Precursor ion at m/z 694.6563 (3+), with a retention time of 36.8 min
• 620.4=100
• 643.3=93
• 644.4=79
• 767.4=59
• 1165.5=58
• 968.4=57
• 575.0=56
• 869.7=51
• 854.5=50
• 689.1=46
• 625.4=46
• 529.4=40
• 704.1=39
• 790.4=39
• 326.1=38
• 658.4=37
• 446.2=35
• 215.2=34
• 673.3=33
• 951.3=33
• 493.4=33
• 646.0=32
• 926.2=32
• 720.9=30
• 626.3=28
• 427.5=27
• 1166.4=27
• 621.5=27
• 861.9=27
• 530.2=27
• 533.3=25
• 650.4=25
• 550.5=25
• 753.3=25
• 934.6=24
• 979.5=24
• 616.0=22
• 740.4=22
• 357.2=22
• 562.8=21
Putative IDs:
1. [Acetyl]-ATEGKNPINM[Oxidation]NSM[Oxidation]SSSLAR (confidence 0.99)
Formula: C82H140N26O33S2
Theoretical neutral mass: 2080.9518 Da
Cleavages seen: 12 of 18
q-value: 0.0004
Observed mass: 2080.947 Da
Fragment matches: 215.2 b2 | 427.5 b8^2 | 446.2 y4 | 529.4 b5 | 533.3 y5 | 620.4 y6 | 621.5 y6 13C | 643.3 b6 | 658.4 b12^2 | 689.1 p-H2O^3 | 740.4 b7 | 767.4 y7 | 854.5 y8 | 869.7 y16^2 | 934.6 y17^2 | 968.4 y9

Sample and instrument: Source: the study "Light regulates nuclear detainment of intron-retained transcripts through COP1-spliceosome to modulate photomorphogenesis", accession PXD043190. Sample organism: Arabidopsis thaliana. The sample: genotype: DCS6 overexpression (YFP tag); treatment: immunoprecipitation bait DCS6 (YFP tag). The digest was prepared with trypsin. The measurements used Orbitrap Fusion as the mass spectrometer and HCD for fragmentation. Fragments were measured at unit resolution, so match them within 0.5 m/z.